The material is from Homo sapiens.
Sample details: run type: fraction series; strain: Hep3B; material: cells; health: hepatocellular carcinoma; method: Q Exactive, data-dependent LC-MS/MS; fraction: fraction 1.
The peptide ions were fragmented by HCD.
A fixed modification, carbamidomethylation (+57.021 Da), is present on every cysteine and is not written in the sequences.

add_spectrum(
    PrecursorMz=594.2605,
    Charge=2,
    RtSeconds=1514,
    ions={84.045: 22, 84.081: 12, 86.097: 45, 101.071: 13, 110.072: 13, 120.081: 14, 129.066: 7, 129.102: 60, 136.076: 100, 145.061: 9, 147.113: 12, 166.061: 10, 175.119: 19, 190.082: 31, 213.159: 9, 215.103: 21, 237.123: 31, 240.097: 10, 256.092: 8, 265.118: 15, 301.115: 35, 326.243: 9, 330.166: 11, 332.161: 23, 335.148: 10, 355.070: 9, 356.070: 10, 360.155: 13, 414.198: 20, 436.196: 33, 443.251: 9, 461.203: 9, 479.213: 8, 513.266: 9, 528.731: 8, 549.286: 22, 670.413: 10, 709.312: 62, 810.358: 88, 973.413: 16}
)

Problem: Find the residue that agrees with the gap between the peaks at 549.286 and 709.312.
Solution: The interval measures 160.026 and matches cysteine (C) with carbamidomethylation, residue mass 160.031.

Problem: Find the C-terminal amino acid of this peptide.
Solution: That is arginine (R).

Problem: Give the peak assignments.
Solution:
* 175.12 = y1+
* 335.15 = y2+
* 436.20 = y3+
* 549.29 = y4+
* 709.31 = y5+
* 810.36 = y6+
* 973.41 = y7+
* 215.10 = b2+
* 479.21 = b4+
* 528.73 = y8-H2O++
* 360.16 = b3-H2O+
* 461.20 = b4-H2O+
* 237.12 = int(TY-CO)
* 265.12 = int(TY)
* 86.10 = imm(L/I)
* 136.08 = imm(Y)

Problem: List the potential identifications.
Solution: [Acetyl]-ATYTCITCR (high, 99%)

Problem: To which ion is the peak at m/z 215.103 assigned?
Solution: The m/z 215.103 peak is b2+, meaning the first 2 residues (AT), charge 1+.

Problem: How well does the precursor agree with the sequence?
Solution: Calculation gives m/z 594.2628, hence an error of -3.9 ppm.

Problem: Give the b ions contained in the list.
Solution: b2 and b4.